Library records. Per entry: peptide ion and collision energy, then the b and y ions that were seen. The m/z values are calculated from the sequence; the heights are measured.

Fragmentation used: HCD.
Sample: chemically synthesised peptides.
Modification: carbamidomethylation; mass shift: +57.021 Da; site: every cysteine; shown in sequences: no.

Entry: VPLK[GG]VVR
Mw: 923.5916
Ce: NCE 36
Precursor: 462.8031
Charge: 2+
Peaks
* 175.119,"21" (y1)
* 197.128,"8" (b2)
* 274.187,"10" (y2)
* 308.200,"1" (y4++)
* 364.742,"7" (y5++)
* 373.256,"27" (y3)
* 413.269,"100" (y6++)
* 552.350,"7" (b4)
* 615.394,"73" (y4)
* 651.419,"4" (b5)
* 728.478,"78" (y5)
* 825.531,"52" (y6)

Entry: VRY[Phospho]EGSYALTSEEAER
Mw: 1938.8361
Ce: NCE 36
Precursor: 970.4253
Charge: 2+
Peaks
* 175.119,"100" (y1)
* 256.177,"14" (b2)
* 304.162,"10" (y2)
* 375.199,"49" (y3)
* 504.241,"38" (y4)
* 628.249,"23" (b4)
* 720.316,"43" (y6)
* 821.364,"57" (y7)
* 934.448,"34" (y8)
* 1005.485,"42" (y9)
* 1006.403,"43" (b8)
* 1119.487,"22" (b9)
* 1168.548,"23" (y10)
* 1255.580,"10" (y11)
* 1312.602,"38" (y12)
* 1441.644,"12" (y13)

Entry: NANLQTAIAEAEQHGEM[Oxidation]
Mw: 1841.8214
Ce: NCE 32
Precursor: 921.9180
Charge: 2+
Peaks
* 166.053,"9" (y1)
* 186.087,"100" (b2)
* 300.130,"78" (b3)
* 352.117,"4" (y3)
* 413.214,"52" (b4)
* 489.176,"65" (y4)
* 541.273,"10" (b5)
* 617.235,"15" (y5)
* 642.321,"7" (b6)
* 713.358,"12" (b7)
* 746.277,"16" (y6)
* 817.315,"37" (y7)
* 826.442,"4" (b8)
* 946.357,"30" (y8)
* 1017.394,"85" (y9)
* 1130.478,"42" (y10)
* 1201.515,"39" (y11)
* 1302.563,"53" (y12)
* 1430.622,"19" (y13)
* 1543.706,"11" (y14)

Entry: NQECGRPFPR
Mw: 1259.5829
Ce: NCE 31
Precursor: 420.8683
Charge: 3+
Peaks
* 175.119,"7" (y1)
* 243.109,"5" (b2)
* 258.650,"9" (y4++)
* 272.172,"14" (y2)
* 336.701,"5" (y5++)
* 365.211,"44" (y6++)
* 419.240,"5" (y3)
* 445.227,"100" (y7++)
* 509.748,"70" (y8++)
* 516.293,"43" (y4)
* 573.777,"17" (y9++)

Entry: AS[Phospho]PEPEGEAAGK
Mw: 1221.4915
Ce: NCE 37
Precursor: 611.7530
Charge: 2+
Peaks
* 147.113,"8" (y1)
* 204.134,"10" (y2)
* 239.043,"2" (b2)
* 275.171,"6" (y3)
* 346.208,"11" (y4)
* 379.688,"32" (y8++)
* 475.251,"2" (y5)
* 492.735,"2" (y10++)
* 532.273,"15" (y6)
* 661.315,"8" (y7)
* 758.368,"100" (y8)
* 887.411,"13" (y9)
* 984.463,"3" (y10)

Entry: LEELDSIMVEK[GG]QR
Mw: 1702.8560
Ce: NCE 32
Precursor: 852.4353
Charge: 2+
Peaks
* 175.119,"10" (y1)
* 243.134,"39" (b2)
* 372.177,"39" (b3)
* 545.315,"19" (y3)
* 674.358,"34" (y4)
* 687.320,"5" (b6)
* 773.426,"38" (y5)
* 904.467,"100" (y6)
* 1017.551,"25" (y7)
* 1104.583,"56" (y8)
* 1219.610,"63" (y9)
* 1332.694,"22" (y10)
* 1461.737,"19" (y11)

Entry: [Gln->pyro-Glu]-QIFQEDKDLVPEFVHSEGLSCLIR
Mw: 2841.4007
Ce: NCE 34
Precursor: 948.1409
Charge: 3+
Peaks
* 175.119,"20" (y1)
* 225.123,"2" (b2)
* 288.203,"4" (y2)
* 372.192,"17" (b3)
* 401.287,"4" (y3)
* 500.250,"13" (b4)
* 561.318,"5" (y4)
* 586.298,"51" (y10++)
* 600.301,"1" (b10++)
* 629.293,"10" (b5)
* 635.832,"5" (y11++)
* 648.350,"14" (y5)
* 709.366,"10" (y12++)
* 744.320,"3" (b6)
* 761.434,"7" (y6)
* 773.888,"1" (y13++)
* 818.455,"38" (y7)
* 822.414,"54" (y14++)
* 871.948,"8" (y15++)
* 904.946,"2" (b15++)
* 928.490,"4" (y16++)
* 947.498,"38" (y8)
* 986.004,"3" (y17++)
* 987.442,"34" (b8)
* 1034.530,"100" (y9)
* 1041.494,"3" (b18++)
* 1050.051,"2" (y18++)
* 1100.526,"24" (b9)
* 1107.565,"2" (y19++)
* 1141.552,"1" (b20++)
* 1171.589,"73" (y10)
* 1172.086,"3" (y20++)
* 1199.594,"24" (b10)
* 1270.657,"14" (y11)
* 1417.726,"7" (y12)
* 1425.690,"6" (b12)
* 1546.768,"3" (y13)
* 1572.758,"4" (b13)
* 1643.821,"27" (y14)
* 1671.826,"3" (b14)

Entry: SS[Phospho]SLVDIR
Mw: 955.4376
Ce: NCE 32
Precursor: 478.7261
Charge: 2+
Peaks
* 175.119,"16" (y1)
* 255.038,"2" (b2)
* 288.203,"100" (y2)
* 308.195,"2" (y5++)
* 403.230,"29" (y3)
* 502.298,"48" (y4)
* 615.382,"21" (y5)
* 702.414,"10" (y6)

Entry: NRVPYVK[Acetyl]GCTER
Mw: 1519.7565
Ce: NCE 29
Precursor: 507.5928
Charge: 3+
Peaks
* 175.119,"5" (y1)
* 234.140,"6" (b4++)
* 271.151,"4" (b2)
* 283.124,"2" (y4++)
* 304.162,"2" (y2)
* 311.634,"1" (y5++)
* 315.672,"3" (b5++)
* 370.220,"25" (b3)
* 396.687,"22" (y6++)
* 405.209,"8" (y3)
* 446.221,"5" (y7++)
* 450.259,"7" (b7++)
* 478.769,"2" (b8++)
* 565.240,"12" (y4)
* 576.279,"4" (y9++)
* 622.261,"100" (y5)
* 630.336,"61" (b5)
* 729.404,"28" (b6)
* 792.367,"57" (y6)
* 891.435,"11" (y7)
* 899.510,"4" (b7)
* 956.531,"1" (b8)
* 1054.499,"2" (y8)